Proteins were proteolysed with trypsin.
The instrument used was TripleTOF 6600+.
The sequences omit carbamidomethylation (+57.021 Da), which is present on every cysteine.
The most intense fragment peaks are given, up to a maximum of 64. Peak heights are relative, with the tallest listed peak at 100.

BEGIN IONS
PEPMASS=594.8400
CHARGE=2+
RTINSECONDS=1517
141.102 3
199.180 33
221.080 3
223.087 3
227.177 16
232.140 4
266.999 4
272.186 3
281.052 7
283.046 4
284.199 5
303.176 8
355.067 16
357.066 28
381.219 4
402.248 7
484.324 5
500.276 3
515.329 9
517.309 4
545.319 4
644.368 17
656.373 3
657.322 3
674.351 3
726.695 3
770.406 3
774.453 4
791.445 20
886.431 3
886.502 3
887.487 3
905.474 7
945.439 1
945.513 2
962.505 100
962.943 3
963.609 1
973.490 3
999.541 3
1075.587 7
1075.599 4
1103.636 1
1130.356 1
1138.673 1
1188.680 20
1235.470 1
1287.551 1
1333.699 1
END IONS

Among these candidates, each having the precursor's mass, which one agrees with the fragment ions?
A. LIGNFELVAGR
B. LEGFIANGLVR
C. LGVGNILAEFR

Option A, LIGNFELVAGR. Matched b and y ions per candidate: 14 for A, 1 for B and 1 for C.

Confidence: very high, 99%
Labelled peaks: {"199.180": "a2", "227.177": "b2", "232.140": "y2", "284.199": "b3", "303.176": "y3", "381.219": "b4-NH3", "402.248": "y4", "515.329": "y5", "545.319": "b5", "644.368": "y6", "657.322": "b6-NH3", "674.351": "b6", "770.406": "b7-NH3", "791.445": "y7", "886.502": "b8", "887.487": "y8-H2O", "905.474": "y8", "962.505": "y9", "1075.587": "y10", "1188.680": "precursor"}